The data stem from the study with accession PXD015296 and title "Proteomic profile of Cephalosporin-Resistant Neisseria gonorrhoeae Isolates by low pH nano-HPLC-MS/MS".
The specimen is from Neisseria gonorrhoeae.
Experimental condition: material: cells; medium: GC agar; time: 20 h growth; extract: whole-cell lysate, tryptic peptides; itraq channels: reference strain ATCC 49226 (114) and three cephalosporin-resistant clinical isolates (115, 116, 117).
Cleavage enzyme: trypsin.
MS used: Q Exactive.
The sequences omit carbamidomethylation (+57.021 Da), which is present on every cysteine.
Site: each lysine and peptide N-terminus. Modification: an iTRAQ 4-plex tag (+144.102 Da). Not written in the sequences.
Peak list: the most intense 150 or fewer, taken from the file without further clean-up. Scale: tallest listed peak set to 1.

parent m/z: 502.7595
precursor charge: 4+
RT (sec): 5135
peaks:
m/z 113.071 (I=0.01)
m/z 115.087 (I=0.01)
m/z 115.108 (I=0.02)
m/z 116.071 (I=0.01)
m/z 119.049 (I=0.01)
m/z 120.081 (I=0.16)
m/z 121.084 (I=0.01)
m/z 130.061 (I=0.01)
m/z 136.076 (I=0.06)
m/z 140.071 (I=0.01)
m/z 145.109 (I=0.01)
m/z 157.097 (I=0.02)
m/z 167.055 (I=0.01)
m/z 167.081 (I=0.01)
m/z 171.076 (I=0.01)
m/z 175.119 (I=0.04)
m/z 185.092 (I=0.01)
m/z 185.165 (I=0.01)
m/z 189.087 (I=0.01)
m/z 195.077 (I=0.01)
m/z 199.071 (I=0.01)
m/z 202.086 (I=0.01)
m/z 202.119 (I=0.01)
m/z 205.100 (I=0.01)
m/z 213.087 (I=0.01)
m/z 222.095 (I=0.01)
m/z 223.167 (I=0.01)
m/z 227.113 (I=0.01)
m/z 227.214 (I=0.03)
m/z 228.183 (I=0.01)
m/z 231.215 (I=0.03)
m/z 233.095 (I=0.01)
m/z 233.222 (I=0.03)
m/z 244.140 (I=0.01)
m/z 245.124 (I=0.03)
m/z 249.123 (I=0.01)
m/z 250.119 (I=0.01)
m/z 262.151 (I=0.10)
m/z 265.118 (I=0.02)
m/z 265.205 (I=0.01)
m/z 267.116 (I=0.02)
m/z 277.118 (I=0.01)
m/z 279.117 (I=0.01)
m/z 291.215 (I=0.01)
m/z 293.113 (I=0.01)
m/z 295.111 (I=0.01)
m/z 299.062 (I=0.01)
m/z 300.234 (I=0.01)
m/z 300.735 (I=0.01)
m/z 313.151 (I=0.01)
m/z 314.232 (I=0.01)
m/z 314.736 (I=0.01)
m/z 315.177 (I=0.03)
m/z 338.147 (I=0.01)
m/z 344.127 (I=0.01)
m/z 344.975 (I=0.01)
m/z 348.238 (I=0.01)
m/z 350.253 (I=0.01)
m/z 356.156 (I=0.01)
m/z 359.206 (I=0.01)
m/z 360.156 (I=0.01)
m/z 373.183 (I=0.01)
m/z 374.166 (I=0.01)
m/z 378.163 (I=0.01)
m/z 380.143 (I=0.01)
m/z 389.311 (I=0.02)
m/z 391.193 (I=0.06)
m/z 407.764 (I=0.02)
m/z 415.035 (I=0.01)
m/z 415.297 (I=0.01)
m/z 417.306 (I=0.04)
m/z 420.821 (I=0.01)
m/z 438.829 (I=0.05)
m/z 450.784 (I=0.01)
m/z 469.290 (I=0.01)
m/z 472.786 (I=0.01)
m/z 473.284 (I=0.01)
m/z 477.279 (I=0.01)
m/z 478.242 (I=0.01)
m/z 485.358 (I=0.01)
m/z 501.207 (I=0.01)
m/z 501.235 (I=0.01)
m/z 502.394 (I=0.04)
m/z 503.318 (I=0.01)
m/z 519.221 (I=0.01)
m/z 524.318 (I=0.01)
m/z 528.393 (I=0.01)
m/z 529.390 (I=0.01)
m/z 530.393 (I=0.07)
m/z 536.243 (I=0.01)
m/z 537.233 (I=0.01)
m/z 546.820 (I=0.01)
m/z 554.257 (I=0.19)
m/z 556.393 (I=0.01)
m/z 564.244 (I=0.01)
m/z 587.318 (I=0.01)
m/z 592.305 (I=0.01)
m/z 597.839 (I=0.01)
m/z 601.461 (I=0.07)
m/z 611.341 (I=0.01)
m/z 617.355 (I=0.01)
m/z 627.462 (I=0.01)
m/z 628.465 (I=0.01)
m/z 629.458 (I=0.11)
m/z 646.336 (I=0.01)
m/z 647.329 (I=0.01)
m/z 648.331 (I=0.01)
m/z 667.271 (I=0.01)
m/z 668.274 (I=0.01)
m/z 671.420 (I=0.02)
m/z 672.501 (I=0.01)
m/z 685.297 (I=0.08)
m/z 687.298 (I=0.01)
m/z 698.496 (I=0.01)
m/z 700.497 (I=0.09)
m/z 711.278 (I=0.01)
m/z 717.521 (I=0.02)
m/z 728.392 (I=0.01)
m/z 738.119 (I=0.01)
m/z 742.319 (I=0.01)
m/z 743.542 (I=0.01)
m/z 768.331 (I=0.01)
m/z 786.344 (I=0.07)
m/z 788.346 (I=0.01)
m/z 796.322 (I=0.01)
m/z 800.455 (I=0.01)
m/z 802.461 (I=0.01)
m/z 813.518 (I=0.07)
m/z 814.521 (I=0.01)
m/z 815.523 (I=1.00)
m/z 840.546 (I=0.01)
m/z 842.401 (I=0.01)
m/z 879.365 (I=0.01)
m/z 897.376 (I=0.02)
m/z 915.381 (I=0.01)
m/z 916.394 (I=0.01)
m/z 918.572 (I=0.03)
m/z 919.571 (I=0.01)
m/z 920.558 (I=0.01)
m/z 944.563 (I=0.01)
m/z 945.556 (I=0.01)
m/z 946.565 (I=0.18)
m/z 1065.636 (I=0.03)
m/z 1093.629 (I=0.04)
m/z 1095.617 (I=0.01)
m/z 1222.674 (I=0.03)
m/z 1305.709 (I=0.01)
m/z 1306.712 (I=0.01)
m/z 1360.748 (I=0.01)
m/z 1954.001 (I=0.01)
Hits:
#1 KLVADMFETMYESR | almost certain, 99%
Mods: only the fixed ones | Formula: C83[13C]6H142N20[15N]2O26S2 | Monoisotopic mass: 2007.0049 Da | From protein: Peptide deformylase (def, Q5F5P6) | Species: Neisseria gonorrhoeae | Precursor neutral mass: 2007.009 Da | Residues whose order the peaks leave open: none
Marked peaks:
- 115.108: reporter
- 120.081: imm F
- 121.084: imm F isotope
- 136.076: imm Y
- 145.109: whole tag
- 175.119: y1
- 205.100: TM-CO internal
- 233.095: TM internal
- 244.140: y2-H2O
- 245.124: y2-NH3
- 249.123: FE-CO internal
- 262.151: y2
- 265.118: YE-CO internal
- 267.116: MY-CO internal
- 277.118: FE internal
- 279.117: MF internal
- 293.113: YE internal
- 295.111: MY internal
- 360.156: FET-H2O internal
- 373.183: y3-H2O
- 374.166: y3-NH3
- 378.163: FET internal
- 380.143: YES internal
- 389.311: a1
- 391.193: y3
- 417.306: b1
- 530.393: b2
- 536.243: y4-H2O
- 537.233: y4-NH3
- 554.257: y4
- 601.461: a3
- 629.458: b3
- 672.501: a4
- 685.297: y5
- 700.497: b4
- 768.331: y6-H2O
- 786.344: y6
- 815.523: b5
- 897.376: y7-H2O
- 915.381: y7
- 918.572: a6
- 919.571: a6 isotope
- 946.565: b6
- 1065.636: a7
- 1093.629: b7
- 1222.674: b8
- 1305.709: b9-H2O
- 1306.712: b9-H2O isotope